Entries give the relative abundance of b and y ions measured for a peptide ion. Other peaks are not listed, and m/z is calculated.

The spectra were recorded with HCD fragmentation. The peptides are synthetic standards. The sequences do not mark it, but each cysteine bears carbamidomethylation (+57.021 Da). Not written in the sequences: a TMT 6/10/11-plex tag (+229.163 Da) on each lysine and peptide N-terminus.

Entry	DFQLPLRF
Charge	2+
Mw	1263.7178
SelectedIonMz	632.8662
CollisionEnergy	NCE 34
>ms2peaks
166.086=9% <y1>
322.187=9% <y2>
345.197=54% <b1>
492.266=13% <b2>
532.324=18% <y4>
550.327=40% <b7++>
620.324=84% <b3>
645.408=14% <y5>
733.408=100% <b4>
773.467=16% <y6>
920.535=58% <y7>
943.545=15% <b6>
$$$$

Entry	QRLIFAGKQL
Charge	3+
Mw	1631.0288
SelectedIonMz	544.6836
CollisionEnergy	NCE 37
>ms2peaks
120.081=24% <F immonium>
132.102=100% <y1>
257.669=19% <b2++>
260.160=4% <y2>
314.211=7% <b3++>
358.229=4% <b1>
370.753=9% <b4++>
444.287=14% <b5++>
479.805=16% <b6++>
508.316=4% <b7++>
514.330=3% <b2>
617.418=9% <y3>
627.414=1% <b3>
637.911=4% <y9++>
674.440=32% <y4>
686.945=5% <b8++>
745.477=27% <y5>
887.566=4% <b5>
892.545=17% <y6>
958.604=4% <b6>
1005.629=3% <y7>
1015.625=4% <b7>
$$$$

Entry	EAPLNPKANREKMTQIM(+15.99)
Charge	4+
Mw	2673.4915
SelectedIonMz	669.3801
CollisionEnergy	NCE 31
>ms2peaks
166.053=100% <y1>
430.250=67% <b2>
640.387=67% <b4>
641.030=100% <y12+++>
754.430=33% <b5>
799.461=33% <b15+++>
837.156=33% <b16+++>
$$$$

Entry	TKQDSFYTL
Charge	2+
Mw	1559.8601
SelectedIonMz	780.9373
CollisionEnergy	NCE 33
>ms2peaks
132.102=2% <y1>
233.150=15% <y2>
331.218=3% <b1>
396.213=2% <y3>
466.284=100% <b4++>
509.800=33% <b5++>
583.335=71% <b6++>
664.866=69% <b7++>
688.476=2% <b2>
715.390=34% <b8++>
816.534=1% <b3>
931.561=4% <b4>
1018.593=3% <b5>
1165.662=4% <b6>
1230.657=1% <y8>
1328.725=2% <b7>
$$$$

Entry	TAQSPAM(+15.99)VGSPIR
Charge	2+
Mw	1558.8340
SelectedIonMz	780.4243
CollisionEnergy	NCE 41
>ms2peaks
175.119=80% <y1>
288.203=4% <y2>
331.218=76% <b1>
385.256=51% <y3>
402.255=71% <b2>
472.288=11% <y4>
529.309=30% <y5>
530.314=100% <b3>
617.346=92% <b4>
628.378=29% <y6>
714.398=4% <b5>
785.435=51% <b6>
932.471=8% <b7>
943.503=2% <y9>
1030.535=2% <y10>
1031.539=2% <b8>
1088.561=1% <b9>
1158.594=1% <y11>
1175.593=2% <b10>
1229.631=2% <y12>
$$$$

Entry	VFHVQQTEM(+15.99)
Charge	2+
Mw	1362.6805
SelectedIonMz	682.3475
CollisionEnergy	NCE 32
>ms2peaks
166.053=27% <y1>
295.096=7% <y2>
329.239=14% <b1>
356.721=12% <b4++>
396.144=8% <y3>
420.750=50% <b5++>
476.307=28% <b2>
484.779=41% <b6++>
524.202=3% <y4>
535.303=13% <b7++>
599.825=15% <b8++>
613.366=100% <b3>
652.261=2% <y5>
712.434=68% <b4>
840.493=42% <b5>
888.388=1% <y7>
968.552=16% <b6>
1069.599=3% <b7>
1198.642=3% <b8>
$$$$

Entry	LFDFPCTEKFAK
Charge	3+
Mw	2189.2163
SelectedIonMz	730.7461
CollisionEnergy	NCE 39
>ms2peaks
343.254=38% <b1>
376.276=24% <y1>
447.313=20% <y2>
476.323=18% <y4++>
490.323=14% <b2>
540.845=4% <y5++>
591.368=6% <y6++>
594.381=22% <y3>
605.350=100% <b3>
671.384=5% <y7++>
719.910=43% <y8++>
752.418=22% <b4>
793.444=38% <y9++>
798.928=6% <b9++>
849.471=2% <b5>
850.958=8% <y10++>
872.463=3% <b10++>
907.981=3% <b11++>
924.492=12% <y11++>
951.639=4% <y4>
1080.682=2% <y5>
1110.549=1% <b7>
1181.729=2% <y6>
1239.592=2% <b8>
1341.760=1% <y7>
1438.813=4% <y8>
$$$$

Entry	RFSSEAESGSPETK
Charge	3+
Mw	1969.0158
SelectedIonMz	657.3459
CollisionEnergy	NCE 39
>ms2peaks
193.639=3% <b1++>
310.690=2% <b3++>
352.213=82% <y4++>
354.206=4% <b4++>
376.276=42% <y1>
386.271=6% <b1>
395.729=6% <y5++>
418.727=41% <b5++>
454.245=20% <b6++>
477.323=100% <y2>
518.767=61% <b7++>
562.283=34% <b8++>
567.796=3% <y9++>
590.793=48% <b9++>
606.366=49% <y3>
634.309=29% <b10++>
682.836=1% <b11++>
703.419=82% <y4>
707.404=2% <b4>
747.357=5% <b12++>
790.451=7% <y5>
836.446=9% <b5>
847.472=9% <y6>
907.484=12% <b6>
934.504=8% <y7>
1036.526=7% <b7>
1063.547=1% <y8>
1123.558=2% <b8>
1134.584=1% <y9>
1180.580=6% <b9>
1267.612=6% <b10>
$$$$

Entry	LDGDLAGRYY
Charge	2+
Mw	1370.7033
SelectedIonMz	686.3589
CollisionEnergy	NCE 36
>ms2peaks
182.081=9% <y1>
343.254=17% <b1>
345.145=13% <y2>
458.281=37% <b2>
501.246=4% <y3>
514.290=25% <b8++>
515.303=9% <b3>
558.267=4% <y4>
595.822=4% <b9++>
629.304=7% <y5>
630.330=100% <b4>
742.388=76% <y6>
743.414=69% <b5>
814.451=23% <b6>
857.415=3% <y7>
871.472=17% <b7>
914.437=62% <y8>
1029.464=17% <y9>
$$$$

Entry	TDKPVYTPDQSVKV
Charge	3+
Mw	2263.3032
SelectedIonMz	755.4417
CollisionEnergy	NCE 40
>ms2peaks
331.218=12% <b1>
402.255=37% <b3++>
446.245=100% <b2>
450.781=21% <b4++>
475.344=73% <y2>
500.316=84% <b5++>
501.295=7% <y7++>
551.819=2% <y8++>
574.413=26% <y3>
581.847=77% <b6++>
632.371=38% <b7++>
661.445=39% <y4>
738.411=27% <b9++>
789.503=40% <y5>
802.440=6% <b10++>
803.503=20% <b3>
845.956=5% <b11++>
900.555=5% <b4>
904.530=17% <y6>
910.040=7% <y12++>
999.624=10% <b5>
1001.583=54% <y7>
1102.631=9% <y8>
1162.687=9% <b6>
1263.735=5% <b7>
1265.694=6% <y9>
1364.762=2% <y10>
1461.815=6% <y11>
1475.815=2% <b9>
$$$$

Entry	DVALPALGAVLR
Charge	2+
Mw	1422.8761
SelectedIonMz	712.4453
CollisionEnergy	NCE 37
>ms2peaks
175.119=63% <y1>
288.203=7% <y2>
345.197=93% <b1>
387.271=4% <y3>
444.266=49% <b2>
458.309=2% <y4>
515.303=97% <b3>
628.387=98% <b4>
699.451=5% <y7>
725.440=3% <b5>
796.504=100% <y8>
909.588=22% <y9>
966.582=6% <b8>
980.625=26% <y10>
1037.619=12% <b9>
1079.693=24% <y11>
1136.688=5% <b10>
1249.772=4% <b11>
$$$$

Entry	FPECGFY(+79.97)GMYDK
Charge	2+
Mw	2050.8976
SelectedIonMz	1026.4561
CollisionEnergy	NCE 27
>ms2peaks
376.276=73% <y1>
377.239=100% <b1>
491.303=9% <y2>
603.334=22% <b3>
654.366=7% <y3>
725.293=5% <y9++>
763.365=9% <b4>
820.386=5% <b5>
838.340=44% <y11++>
842.428=7% <y5>
1085.458=4% <y6>
1210.484=4% <b7>
1289.547=4% <y8>
1675.673=11% <y11>
1676.636=11% <b11>
$$$$

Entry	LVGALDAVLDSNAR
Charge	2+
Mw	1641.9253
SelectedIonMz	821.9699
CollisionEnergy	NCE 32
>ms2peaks
175.119=15% <y1>
246.156=9% <y2>
343.254=71% <b1>
360.199=2% <y3>
442.323=50% <b2>
447.231=100% <y4>
499.344=13% <b3>
562.258=7% <y5>
570.381=23% <b4>
675.342=8% <y6>
683.465=17% <b5>
774.410=7% <y7>
798.492=66% <b6>
845.448=71% <y8>
869.529=22% <b7>
960.474=17% <y9>
968.598=26% <b8>
1073.559=14% <y10>
1081.682=10% <b9>
1144.596=8% <y11>
1196.709=40% <b10>
1201.617=48% <y12>
1300.686=45% <y13>
1397.784=3% <b12>
1468.821=6% <b13>
$$$$